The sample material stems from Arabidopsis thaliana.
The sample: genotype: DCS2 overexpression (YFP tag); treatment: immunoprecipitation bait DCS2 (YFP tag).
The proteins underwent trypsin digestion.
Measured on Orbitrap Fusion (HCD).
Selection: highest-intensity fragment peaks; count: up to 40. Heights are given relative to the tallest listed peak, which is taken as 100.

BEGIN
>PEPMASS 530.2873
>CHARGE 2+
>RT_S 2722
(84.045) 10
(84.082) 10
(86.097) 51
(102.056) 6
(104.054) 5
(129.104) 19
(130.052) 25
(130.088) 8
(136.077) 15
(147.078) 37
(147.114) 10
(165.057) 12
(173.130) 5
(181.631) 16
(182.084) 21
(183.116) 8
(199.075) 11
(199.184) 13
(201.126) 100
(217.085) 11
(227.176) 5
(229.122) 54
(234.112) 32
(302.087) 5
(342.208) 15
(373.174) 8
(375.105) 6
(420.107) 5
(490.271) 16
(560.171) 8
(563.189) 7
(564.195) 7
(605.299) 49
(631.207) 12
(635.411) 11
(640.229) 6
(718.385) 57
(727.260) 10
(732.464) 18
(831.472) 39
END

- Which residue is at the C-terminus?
  Lysine (K).

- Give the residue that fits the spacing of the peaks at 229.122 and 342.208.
  Delta = 113.086; match: leucine or isoleucine (L/I) (residue mass 113.084).

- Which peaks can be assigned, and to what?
  84.045: immonium Q-NH3; 84.082: immonium K-NH3; 86.097: immonium L/I; 129.104: y1-H2O; 130.088: y1-NH3; 147.114: y1; 201.126: a2; 229.122: b2; 342.208: b3; 490.271: y4; 605.299: y5; 718.385: y6; 831.472: y7

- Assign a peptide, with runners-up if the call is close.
  * DLLIDNQTK: 0.99

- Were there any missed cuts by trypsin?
  Missed sites: 0.

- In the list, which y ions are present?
  y1, y4, y5, y6 and y7.